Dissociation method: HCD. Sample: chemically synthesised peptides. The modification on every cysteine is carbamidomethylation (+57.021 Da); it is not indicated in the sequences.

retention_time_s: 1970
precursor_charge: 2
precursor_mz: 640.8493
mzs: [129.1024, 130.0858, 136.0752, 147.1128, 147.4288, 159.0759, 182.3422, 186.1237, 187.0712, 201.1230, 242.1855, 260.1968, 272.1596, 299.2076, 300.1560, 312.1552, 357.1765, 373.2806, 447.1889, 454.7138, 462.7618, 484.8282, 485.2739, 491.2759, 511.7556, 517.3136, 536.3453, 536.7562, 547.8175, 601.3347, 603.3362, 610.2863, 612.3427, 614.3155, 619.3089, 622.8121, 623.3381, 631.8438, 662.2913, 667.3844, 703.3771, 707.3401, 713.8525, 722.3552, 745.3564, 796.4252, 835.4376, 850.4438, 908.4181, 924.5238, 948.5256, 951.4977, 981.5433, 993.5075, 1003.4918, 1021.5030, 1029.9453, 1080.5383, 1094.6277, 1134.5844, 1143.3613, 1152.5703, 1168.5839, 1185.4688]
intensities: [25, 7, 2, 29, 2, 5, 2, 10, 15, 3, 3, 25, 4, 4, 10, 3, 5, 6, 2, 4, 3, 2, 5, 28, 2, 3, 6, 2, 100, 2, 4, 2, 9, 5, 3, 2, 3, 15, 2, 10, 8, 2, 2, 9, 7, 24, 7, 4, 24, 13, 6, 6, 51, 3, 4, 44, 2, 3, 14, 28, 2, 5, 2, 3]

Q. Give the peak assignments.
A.
  147.1128 y1 +K
  260.1968 y2 +I
  373.2806 y3 +I
  536.3453 y4 +Y
  667.3844 y5 +M
  796.4252 y6 +E
  924.5238 y7 +K
  462.7618 y7++
  981.5433 y8 +G
  491.2759 y8++
  1094.6277 y9 +I
  547.8175 y9++
  612.3427 y10++ +E
  187.0712 b2 +GE
  300.1560 b3 +I
  357.1765 b4 +G
  485.2739 b5 +K
  614.3155 b6 +E
  745.3564 b7 +M
  908.4181 b8 +Y
  454.7138 b8++
  1021.5030 b9 +I
  1134.5844 b10 +I
  129.1024 y1-H2O
  130.0858 y1-NH3
  242.1855 y2-H2O
  603.3362 y10-H2O++
  1003.4918 b9-H2O
  159.0759 a2
  272.1596 a3
  993.5075 a9
  631.8438 prec-H2O++
  186.1237 internal-GK
  299.2076 internal-IGK
  136.0752 immonium Y

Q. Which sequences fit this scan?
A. GEIGKEMYIIK
Posterior probability: 99%
Lower-ranked matches: none close